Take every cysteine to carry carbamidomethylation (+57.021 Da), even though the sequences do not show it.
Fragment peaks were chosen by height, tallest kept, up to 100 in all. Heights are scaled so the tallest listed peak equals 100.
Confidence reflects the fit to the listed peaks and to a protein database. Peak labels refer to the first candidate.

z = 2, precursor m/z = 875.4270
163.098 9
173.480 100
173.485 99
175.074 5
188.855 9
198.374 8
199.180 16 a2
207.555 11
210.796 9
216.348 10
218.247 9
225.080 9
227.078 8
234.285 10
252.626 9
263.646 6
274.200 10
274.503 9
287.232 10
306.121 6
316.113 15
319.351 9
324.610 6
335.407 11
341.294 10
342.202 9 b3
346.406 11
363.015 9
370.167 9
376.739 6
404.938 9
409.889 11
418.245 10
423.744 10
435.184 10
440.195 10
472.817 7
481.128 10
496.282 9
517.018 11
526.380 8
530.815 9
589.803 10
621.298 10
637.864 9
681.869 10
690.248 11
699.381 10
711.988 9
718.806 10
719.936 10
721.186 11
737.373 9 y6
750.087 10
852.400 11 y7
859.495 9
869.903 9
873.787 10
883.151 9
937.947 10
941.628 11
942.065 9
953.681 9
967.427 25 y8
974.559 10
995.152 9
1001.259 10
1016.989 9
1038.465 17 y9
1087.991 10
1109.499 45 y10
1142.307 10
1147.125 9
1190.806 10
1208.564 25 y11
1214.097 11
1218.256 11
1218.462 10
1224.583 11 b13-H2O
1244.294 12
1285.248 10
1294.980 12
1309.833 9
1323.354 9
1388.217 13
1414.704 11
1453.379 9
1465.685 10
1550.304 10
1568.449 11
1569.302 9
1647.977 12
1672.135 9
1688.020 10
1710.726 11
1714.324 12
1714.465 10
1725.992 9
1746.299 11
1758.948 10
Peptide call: LLDEAVAADDSAAWFR, probability 0.90
Modified residues: none; Calculated mass: 1748.8370 Da; Explained intensity: 14%; Bond coverage: 7 of 15; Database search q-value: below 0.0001; Protein: VOC domain-containing protein (CHLRE_17g704350v5, A0A2K3CP74); Precursor neutral mass: 1748.839 Da; Residues the ladder does not order: L1-D3, E4-A5, S11-R16

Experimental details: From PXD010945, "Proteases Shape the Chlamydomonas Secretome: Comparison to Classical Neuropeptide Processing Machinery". Species sampled: Chlamydomonas reinhardtii. The sample: material: soluble secretome of mating gametes; extract: SDS-PAGE gel slice, tryptic digest. Protein digestion was performed with trypsin. Spectra were acquired by HCD fragmentation; the instrument was Orbitrap Fusion.